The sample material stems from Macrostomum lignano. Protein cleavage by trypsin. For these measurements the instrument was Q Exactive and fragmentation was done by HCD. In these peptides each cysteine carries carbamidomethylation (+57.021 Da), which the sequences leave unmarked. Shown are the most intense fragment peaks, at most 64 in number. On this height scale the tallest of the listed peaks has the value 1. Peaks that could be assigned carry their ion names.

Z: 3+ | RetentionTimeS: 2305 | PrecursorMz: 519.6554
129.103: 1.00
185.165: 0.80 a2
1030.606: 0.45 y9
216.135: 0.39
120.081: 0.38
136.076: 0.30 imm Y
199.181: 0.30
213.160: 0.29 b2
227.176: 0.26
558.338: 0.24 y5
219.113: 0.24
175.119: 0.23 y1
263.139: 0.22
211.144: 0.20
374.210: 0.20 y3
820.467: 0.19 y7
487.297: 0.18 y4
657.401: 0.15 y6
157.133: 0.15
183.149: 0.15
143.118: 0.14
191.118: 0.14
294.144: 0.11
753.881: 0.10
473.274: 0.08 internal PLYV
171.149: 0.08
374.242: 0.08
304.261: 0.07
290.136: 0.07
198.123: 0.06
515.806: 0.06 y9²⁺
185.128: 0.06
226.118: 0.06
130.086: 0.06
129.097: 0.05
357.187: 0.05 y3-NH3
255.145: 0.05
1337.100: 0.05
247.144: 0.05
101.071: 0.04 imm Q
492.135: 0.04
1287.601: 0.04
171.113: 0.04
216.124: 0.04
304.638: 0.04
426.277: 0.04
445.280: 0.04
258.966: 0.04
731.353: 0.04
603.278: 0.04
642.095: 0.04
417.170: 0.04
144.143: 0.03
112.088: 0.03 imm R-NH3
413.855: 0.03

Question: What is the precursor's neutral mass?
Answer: 1555.944 Da. Working: subtract the proton mass 1.00728 from the m/z, then multiply by 3.

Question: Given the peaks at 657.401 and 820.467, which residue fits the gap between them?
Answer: They sit 163.066 apart, and that matches tyrosine (Y) (residue mass 163.063).

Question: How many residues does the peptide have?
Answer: 14 amino acid residues.

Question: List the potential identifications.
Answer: IVVSKPLYVALAQR - high

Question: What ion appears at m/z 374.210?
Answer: The peak at m/z 374.210 is the ion y3, which here means the last 3 residues (AQR), charge 1+.

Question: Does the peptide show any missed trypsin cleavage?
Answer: No site was missed.

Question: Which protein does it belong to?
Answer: Polyadenylate-binding protein (A0A1I8I3V7), residues 371 to 384; it is shared, with other genes numbering 8.

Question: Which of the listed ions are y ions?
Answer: y1, y3, y4, y5, y6, y7 and y9.